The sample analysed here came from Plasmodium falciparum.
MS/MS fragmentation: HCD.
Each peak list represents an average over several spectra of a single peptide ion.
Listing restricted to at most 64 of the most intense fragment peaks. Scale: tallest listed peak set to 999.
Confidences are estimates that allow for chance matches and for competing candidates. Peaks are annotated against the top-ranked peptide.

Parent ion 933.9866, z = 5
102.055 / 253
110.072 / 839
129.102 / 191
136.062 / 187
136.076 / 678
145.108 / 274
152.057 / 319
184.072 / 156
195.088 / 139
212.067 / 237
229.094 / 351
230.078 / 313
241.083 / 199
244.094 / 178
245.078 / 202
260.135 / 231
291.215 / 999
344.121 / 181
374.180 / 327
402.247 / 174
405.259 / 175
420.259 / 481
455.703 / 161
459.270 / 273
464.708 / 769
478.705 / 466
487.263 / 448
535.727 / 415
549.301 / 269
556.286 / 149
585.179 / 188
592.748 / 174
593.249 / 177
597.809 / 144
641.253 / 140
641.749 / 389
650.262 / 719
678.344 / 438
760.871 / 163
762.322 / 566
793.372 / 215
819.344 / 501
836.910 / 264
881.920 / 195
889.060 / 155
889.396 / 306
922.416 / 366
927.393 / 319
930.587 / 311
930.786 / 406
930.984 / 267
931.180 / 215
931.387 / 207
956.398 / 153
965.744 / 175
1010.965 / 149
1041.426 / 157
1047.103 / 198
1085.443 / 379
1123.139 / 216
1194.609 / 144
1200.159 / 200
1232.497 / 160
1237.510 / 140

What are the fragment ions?
- 291.215: y1 +K[iTRAQ4plex]
- 420.259: y2 +E
- 549.301: y3 +E
- 678.344: y4 +E
- 793.372: y5 +D
- 922.416: y6 +E
- 1194.609: y7 +K[iTRAQ4plex]
- 597.809: y7^2
- 760.871: y9^2 +YY
- 881.920: y12^2 +GAN
- 1010.965: y14^2 +EE
- 889.060: y19^3
- 965.744: y21^3 +DD
- 1047.103: y23^3 +ED
- 1085.443: y24^3 +D
- 1123.139: y25^3 +I
- 1237.510: y28^3 +NND
- 260.135: b1 +[iTRAQ4plex]-D
- 374.180: b2 +N
- 487.263: b3 +I
- 762.322: b5 +C[Carbamidomethyl]D
- 819.344: b6 +G
- 956.398: b7 +H
- 478.705: b7^2
- 535.727: b8^2 +N
- 592.748: b9^2 +N
- 650.262: b10^2 +D
- 402.247: y2-H2O
- 641.253: b10-H2O^2
- 641.749: b10-NH3^2
- 459.270: a3
- 930.587: precursor-NH3^5
- 195.088: int GH
- 229.094: int NN
- 230.078: int ND
- 245.078: int DE
- 344.121: int NND
- 102.055: imm E
- 110.072: imm H
- 136.076: imm Y
- 145.108: intact tag
- 593.249: b9^2+i
- 889.396: y19^3+i
- 930.786: precursor-NH3^5+i
- 930.984: precursor-NH3^5+2i
- 931.180: precursor-NH3^5+3i

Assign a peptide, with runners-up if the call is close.
[iTRAQ4plex]-DNIC[Carbamidomethyl]DGHNNDIDEDDDEERDDEEGANYYK[iTRAQ4plex]EDEEEK[iTRAQ4plex]
Chance of being right: 99%

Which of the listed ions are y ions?
y1, y2, y3, y4, y5, y6, y7, y9, y12, y14, y19, y21, y23, y24, y25 and y28.

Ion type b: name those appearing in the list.
b1, b2, b3, b5, b6, b7, b8, b9 and b10.